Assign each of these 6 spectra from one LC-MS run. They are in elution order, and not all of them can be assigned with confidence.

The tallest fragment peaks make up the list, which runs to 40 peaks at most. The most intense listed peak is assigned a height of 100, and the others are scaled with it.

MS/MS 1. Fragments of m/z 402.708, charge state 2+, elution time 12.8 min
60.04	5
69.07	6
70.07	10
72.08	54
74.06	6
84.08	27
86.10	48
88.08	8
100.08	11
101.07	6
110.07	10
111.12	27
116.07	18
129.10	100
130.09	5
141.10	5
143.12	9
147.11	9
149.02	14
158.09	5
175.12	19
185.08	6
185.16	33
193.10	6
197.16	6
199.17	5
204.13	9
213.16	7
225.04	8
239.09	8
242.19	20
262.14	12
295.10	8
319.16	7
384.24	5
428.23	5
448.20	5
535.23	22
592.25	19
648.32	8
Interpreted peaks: {"60.04": "imm. S", "72.08": "imm. V", "84.08": "imm. K-NH3", "86.10": "imm. L/I", "129.10": "a1", "130.09": "y1-NH3", "147.11": "y1", "242.19": "a2", "262.14": "y2", "448.20": "y4", "535.23": "y5", "648.32": "y6"}
Peptide: [Carbamidomethyl]-VLSGEDK
Confidence: 0.65
Measured neutral mass: 803.401 Da

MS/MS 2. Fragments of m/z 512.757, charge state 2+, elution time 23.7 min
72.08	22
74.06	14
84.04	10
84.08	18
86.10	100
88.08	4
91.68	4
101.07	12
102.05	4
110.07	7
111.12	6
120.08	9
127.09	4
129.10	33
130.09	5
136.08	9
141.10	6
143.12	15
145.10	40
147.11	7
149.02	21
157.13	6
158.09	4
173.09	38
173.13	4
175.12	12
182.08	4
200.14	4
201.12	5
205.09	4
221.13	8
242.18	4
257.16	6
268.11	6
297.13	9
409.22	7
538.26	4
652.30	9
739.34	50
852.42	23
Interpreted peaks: {"74.06": "a1", "84.04": "imm. E-H2O", "86.10": "imm. L/I", "102.05": "imm. E", "136.08": "imm. Y", "145.10": "a2", "158.09": "y1-NH3", "173.09": "b2", "173.13": "internal-IS-CO", "175.12": "y1", "201.12": "internal-IS", "409.22": "y3", "538.26": "y4", "652.30": "y5", "739.34": "y6", "852.42": "y7"}
Peptide: TAISNEAYR
Confidence: 0.99
Chemical formula: C43H69N13O16
Explained intensity: 60%
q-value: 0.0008
Measured neutral mass: 1023.499 Da

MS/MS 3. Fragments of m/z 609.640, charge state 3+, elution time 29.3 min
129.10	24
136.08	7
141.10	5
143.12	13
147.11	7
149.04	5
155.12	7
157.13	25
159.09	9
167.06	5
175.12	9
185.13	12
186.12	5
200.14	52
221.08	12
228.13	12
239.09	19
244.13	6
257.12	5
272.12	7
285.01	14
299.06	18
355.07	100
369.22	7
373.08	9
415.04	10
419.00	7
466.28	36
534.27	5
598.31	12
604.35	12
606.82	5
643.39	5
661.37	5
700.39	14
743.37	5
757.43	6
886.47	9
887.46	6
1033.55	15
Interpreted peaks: {"159.09": "imm. W", "175.12": "y1", "200.14": "a2", "228.13": "b2", "369.22": "y3", "466.28": "y4", "534.27": "y9-NH3 2+", "598.31": "y10-NH3 2+", "606.82": "y10 2+", "700.39": "y6", "743.37": "y12 2+"}
Peptide: [Carbamidomethyl]-GLNSWQQQQPHPPPR
Confidence: 0.70
Measured neutral mass: 1825.898 Da

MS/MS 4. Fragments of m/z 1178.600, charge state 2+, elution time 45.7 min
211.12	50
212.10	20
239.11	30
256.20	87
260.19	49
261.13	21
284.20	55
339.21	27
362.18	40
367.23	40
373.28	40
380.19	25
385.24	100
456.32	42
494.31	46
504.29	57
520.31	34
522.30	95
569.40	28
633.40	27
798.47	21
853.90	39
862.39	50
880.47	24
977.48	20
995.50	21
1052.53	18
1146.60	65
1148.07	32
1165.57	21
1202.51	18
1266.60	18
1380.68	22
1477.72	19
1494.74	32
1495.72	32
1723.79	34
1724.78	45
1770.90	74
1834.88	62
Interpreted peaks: {"211.12": "internal-TH-CO", "212.10": "internal-PN", "239.11": "internal-TH", "256.20": "a2", "260.19": "y2", "261.13": "internal-IM[Oxidation]", "284.20": "b2", "367.23": "b3-H2O", "373.28": "y3", "385.24": "b3", "456.32": "y4-CH4SO", "494.31": "a4", "504.29": "b4-H2O", "520.31": "y4", "522.30": "b4", "569.40": "y5-CH4SO", "633.40": "y5", "798.47": "y7-CH4SO", "862.39": "b15 2+", "880.47": "b7", "977.48": "y8", "1146.60": "parent-CH4SO 2+", "1165.57": "b10", "1266.60": "b11", "1494.74": "b13", "1723.79": "b15", "1834.88": "y16"}
Peptide: [Carbamidomethyl]-IITHPNFNGNTLDNDIM[Oxidation]LIK
Confidence: 0.70
Measured neutral mass: 2355.185 Da

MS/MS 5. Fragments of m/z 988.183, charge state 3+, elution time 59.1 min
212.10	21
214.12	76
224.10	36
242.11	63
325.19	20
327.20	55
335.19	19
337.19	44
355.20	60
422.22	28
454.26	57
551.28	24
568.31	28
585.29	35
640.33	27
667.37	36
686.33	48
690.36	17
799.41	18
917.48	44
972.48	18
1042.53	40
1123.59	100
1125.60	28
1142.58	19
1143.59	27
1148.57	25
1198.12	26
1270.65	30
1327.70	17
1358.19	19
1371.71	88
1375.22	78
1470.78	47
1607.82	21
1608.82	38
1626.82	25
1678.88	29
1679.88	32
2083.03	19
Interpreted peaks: {"212.10": "internal-PN", "214.12": "b2", "224.10": "internal-PGS-H2O", "242.11": "internal-PGS", "325.19": "internal-PNL", "327.20": "internal-IVN", "335.19": "y3", "355.20": "internal-PGSI", "422.22": "y4", "454.26": "internal-PGSIV", "568.31": "b6", "585.29": "y5", "667.37": "b7", "686.33": "y6", "799.41": "y7", "1123.59": "y10", "1148.57": "y21 2+", "1198.12": "y22 2+", "1270.65": "y11", "1358.19": "b26 2+", "1371.71": "y12", "1375.22": "y26 2+", "1470.78": "y13", "1607.82": "y14", "1608.82": "y14 isotope", "1678.88": "y15", "1679.88": "y15 isotope", "2083.03": "y19"}
Peptide: [Carbamidomethyl]-GVPGSIVNVSSMVAHVTFPNLITYSSTK
Confidence: 0.60
Measured neutral mass: 2961.527 Da

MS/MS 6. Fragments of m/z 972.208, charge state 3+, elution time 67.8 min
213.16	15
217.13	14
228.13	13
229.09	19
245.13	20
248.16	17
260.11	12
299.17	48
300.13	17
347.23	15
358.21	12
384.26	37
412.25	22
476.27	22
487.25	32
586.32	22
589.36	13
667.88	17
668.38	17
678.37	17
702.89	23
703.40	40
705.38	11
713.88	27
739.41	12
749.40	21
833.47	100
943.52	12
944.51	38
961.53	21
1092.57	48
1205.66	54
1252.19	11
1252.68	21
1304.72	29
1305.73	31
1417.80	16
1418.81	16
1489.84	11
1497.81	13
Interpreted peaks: {"213.16": "internal-LV", "217.13": "internal-PF-CO", "228.13": "internal-LGG", "229.09": "internal-NN", "245.13": "internal-PF", "248.16": "y2", "260.11": "internal-MQ", "299.17": "b4", "300.13": "internal-NNA", "347.23": "y3", "358.21": "internal-PFL", "384.26": "a5", "412.25": "b5", "476.27": "y4", "487.25": "internal-PFLE", "586.32": "internal-PFLEV", "589.36": "y5", "833.47": "y7", "943.52": "y8-H2O", "944.51": "y8-NH3", "961.53": "y8", "1092.57": "y9", "1205.66": "y10", "1252.19": "y23 2+", "1252.68": "y23 2+ isotope", "1304.72": "y11", "1305.73": "y11 isotope", "1417.80": "y12", "1418.81": "y12 isotope", "1497.81": "b16"}
Peptide: ALGGIGPVDLLVNNAALVIMQPFLEVTK plus a sodium ion in place of a proton (+21.982 Da), site not determined
Confidence: 0.40
Measured neutral mass: 2913.602 Da

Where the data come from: Recorded for this sample: material: lung. Protease for the digest: trypsin. How were the ions fragmented? By HCD.